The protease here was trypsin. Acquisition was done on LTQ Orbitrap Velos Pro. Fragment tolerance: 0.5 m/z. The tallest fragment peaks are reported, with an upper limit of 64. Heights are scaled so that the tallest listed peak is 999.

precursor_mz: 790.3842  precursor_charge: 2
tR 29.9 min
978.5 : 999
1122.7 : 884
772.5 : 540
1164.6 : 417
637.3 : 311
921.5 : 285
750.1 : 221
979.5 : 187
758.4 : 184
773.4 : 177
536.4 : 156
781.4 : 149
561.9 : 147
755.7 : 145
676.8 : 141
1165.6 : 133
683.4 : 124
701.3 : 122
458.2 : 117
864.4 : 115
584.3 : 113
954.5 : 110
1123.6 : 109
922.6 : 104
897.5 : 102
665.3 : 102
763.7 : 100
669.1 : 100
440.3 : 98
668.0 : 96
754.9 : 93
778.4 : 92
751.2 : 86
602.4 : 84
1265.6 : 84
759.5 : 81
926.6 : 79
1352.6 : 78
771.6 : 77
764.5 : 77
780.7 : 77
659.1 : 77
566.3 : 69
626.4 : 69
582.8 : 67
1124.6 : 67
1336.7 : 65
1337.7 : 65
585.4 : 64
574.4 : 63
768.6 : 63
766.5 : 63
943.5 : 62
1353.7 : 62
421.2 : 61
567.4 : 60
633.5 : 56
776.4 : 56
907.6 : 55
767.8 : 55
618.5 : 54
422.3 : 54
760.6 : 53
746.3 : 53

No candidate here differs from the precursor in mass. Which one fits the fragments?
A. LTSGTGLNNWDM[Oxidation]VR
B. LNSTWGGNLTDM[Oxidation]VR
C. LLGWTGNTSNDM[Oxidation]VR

Choice B (LNSTWGGNLTDM[Oxidation]VR).

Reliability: 99%
Assignments: y3 (421.2), y4 (536.4), y5 (637.3), y7 (864.4), y8 (921.5), y9 (978.5), y10 (1164.6), y10 2+ (582.8), y11 (1265.6), y11 2+ (633.5), y12 (1352.6), y12 2+ (676.8), b5 (602.4), b9 (943.5), y12-H2O 2+ (668.0), b5-H2O (584.3), a5 (574.4), precursor-H2O 2+ (781.4), y8 isotope (922.6), y9 isotope (979.5), y10 isotope (1165.6), y12 isotope (1353.7)